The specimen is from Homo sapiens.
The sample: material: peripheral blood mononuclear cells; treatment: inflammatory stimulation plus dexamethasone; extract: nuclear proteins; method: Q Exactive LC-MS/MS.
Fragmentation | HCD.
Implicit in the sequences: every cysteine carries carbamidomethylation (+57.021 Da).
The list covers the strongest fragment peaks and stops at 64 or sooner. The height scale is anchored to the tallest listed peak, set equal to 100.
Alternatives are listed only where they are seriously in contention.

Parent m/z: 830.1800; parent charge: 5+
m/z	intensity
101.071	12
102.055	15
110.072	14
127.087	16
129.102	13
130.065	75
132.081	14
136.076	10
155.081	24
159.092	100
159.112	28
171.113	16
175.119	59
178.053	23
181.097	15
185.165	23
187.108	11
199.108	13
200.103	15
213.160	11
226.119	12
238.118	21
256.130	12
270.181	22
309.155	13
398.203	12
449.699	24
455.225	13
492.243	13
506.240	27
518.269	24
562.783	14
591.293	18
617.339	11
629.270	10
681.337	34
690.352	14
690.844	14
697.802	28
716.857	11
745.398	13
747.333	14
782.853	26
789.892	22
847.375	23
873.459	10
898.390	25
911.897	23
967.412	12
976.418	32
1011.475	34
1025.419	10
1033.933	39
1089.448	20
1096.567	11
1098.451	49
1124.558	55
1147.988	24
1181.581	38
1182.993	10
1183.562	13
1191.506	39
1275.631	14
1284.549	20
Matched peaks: {"immonium Q": 101.071, "immonium E": 102.055, "immonium H": 110.072, "a2": 127.087, "b2": 155.081, "immonium W": 159.092, "int SV-CO": 159.112, "int LG": 171.113, "y1": 175.119, "int PT-H2O": 181.097, "int SV": 187.108, "int PT": 199.108, "int AQ": 200.103, "b3": 226.119, "y5(3+)": 238.118, "int GPT": 256.130, "int PTAQ": 398.203, "b8(2+)": 449.699, "b9(2+)": 506.240, "b10(2+)": 562.783, "b11(2+)": 591.293, "y9(2+)": 629.270, "b13-H2O(2+)": 681.337, "y10(2+)": 697.802, "b14-H2O(2+)": 716.857, "y11(2+)": 747.333, "y12(2+)": 782.853, "b15(2+)": 789.892, "y13(2+)": 847.375, "b8": 898.390, "y14(2+)": 911.897, "y15-H2O(2+)": 967.412, "y15(2+)": 976.418, "b9": 1011.475, "y16-NH3(2+)": 1025.419, "y16(2+)": 1033.933, "y17-H2O(2+)": 1089.448, "a10": 1096.567, "y17(2+)": 1098.451, "b10": 1124.558, "y18(2+)": 1147.988, "b11": 1181.581, "y19-NH3(2+)": 1182.993, "y19(2+)": 1191.506, "y20(2+)": 1284.549}
Call: PGAEEREELLGPTAQWSVEDEEEAVHEQCQHERDR at M+1 [highly likely]
Theoretical neutral mass: 4144.8417 Da; Explained intensity: 76%; Backbone bonds with an ion: 20 of 34; Neutral mass: 4145.864 Da (M+1 peak)